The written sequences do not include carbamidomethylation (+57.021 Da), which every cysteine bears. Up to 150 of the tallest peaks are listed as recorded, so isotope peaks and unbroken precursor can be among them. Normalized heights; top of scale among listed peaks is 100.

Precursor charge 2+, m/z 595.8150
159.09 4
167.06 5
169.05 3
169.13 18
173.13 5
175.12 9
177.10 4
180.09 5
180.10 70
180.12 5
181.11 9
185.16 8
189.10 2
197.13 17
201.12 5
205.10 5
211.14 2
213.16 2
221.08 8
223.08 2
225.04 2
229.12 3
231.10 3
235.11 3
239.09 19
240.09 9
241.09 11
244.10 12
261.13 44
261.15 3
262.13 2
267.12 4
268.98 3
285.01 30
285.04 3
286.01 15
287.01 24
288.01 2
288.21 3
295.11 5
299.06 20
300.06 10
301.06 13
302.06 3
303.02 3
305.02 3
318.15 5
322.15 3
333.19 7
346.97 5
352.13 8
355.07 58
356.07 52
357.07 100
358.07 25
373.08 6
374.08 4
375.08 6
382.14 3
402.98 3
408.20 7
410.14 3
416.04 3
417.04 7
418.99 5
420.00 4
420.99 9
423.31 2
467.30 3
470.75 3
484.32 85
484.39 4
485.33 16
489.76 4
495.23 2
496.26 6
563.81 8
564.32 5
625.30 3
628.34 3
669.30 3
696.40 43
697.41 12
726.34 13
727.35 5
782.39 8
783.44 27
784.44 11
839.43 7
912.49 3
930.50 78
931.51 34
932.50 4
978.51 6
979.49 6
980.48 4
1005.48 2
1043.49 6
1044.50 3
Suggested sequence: LM[Oxidation]FSPDPLVR 99%
Mods: oxidation on M2
Precursor error: -0.9 ppm
Explained intensity: 34%
Bonds covered: 5 of 9
Precursor neutral mass: 1189.615 Da
Order taken from the database: L1-M2, P5-D6, P7-V9
Fragment matches: y1 (175.12), b2-CH4SO (197.13), b2 (261.13), b2 13C (262.13), M[Oxidation]FS internal (382.14), b3 (408.20), y4-NH3 (467.30), y4 (484.32), y4 13C (485.33), b4 (495.23), y6 (696.40), y6 13C (697.41), y7 (783.44), y7 13C (784.44), y8-H2O (912.49), y8 (930.50), y8 13C (931.51)

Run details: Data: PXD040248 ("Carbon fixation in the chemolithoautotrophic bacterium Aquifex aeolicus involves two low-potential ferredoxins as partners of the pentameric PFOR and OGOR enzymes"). Organism(s): Aquifex aeolicus. Sample conditions: strain: VF5; material: cells; medium: SME mineral medium with H2/CO2 and thiosulfate; time: late exponential phase; extract: soluble fraction. The peptides come from proteins digested with trypsin. Peptides were fragmented with HCD and the spectra were recorded on Q Exactive.